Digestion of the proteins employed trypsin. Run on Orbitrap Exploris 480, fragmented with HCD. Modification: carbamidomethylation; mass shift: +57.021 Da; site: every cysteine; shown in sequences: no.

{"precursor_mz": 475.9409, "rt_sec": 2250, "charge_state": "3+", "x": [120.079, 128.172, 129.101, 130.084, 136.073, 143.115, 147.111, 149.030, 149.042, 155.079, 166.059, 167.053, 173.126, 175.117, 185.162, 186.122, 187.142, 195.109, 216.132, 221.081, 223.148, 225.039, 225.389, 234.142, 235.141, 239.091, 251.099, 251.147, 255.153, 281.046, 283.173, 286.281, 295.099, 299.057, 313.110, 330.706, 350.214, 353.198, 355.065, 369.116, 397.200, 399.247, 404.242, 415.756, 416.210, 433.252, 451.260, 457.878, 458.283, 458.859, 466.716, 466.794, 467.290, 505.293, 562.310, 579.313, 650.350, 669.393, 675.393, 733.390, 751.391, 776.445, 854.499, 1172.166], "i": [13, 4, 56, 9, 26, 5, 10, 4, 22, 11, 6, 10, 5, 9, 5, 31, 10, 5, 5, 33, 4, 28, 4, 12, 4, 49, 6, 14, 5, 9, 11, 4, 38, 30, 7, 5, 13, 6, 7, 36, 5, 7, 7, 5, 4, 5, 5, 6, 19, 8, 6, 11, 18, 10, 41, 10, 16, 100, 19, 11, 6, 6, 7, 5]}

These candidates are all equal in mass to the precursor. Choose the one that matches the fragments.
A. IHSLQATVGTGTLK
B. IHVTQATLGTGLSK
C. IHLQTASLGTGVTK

B
Compare the matched b and y ions: 6 for A, 10 for B and 5 for C.

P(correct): 99%
Peak annotations: y1-H2O 129.10 | y6 562.31 | y7 675.39 | b6 650.35 | b2 251.15 | b3 350.21 | y2 234.14 | b7-H2O 733.39 | b5 579.31 | y5 505.29 | y1 147.11 | y1-NH3 130.08 | y4 404.24 | b7 751.39 | y8 776.45 | b4 451.26 | b4-H2O 433.25 | y2-H2O 216.13